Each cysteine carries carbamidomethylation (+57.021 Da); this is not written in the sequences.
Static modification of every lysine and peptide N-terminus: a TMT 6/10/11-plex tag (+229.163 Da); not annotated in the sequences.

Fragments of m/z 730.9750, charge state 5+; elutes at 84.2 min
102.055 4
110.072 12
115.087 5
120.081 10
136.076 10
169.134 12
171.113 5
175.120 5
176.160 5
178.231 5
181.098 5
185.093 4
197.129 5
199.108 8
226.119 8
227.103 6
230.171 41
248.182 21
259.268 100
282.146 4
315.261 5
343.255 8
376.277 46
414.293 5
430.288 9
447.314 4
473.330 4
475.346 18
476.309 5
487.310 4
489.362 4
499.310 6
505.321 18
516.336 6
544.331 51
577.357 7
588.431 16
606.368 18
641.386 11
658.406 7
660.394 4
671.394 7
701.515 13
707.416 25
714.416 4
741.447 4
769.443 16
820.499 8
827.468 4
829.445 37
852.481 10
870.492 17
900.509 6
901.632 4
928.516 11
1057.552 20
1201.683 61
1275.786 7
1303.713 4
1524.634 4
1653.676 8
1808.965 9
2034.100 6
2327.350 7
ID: ISNPQTPVPTTSEM[+15.9949]NDRDFVNELLTTEK (0.90)
Elemental formula: C151[13C]8H258N38[15N]2O55S
Intensity explained: 39%
Bond coverage: 12 of 27
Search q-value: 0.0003
Protein match: Uncharacterized protein YusN (yusN, O32180)
Measured neutral mass: 3649.839 Da
Fragment ions:
102.055,imm E
120.081,imm F
230.171,whole tag
315.261,a1
343.255,b1
376.277,y1
430.288,b2
487.310,y2-H2O
505.321,y2
516.336,a3
544.331,b3
606.368,y3
641.386,b4
707.416,y4
741.447,a5
769.443,b5
820.499,y5
852.481,b6-H2O
870.492,b6
1808.965,y13

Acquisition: The sample analysed here came from Bacillus subtilis PY79. Experimental condition: strain: PY79; material: mature spores; extract: high pH reversed-phase peptide fraction; fraction: 4. Digested with trypsin. Data acquired on Orbitrap Fusion.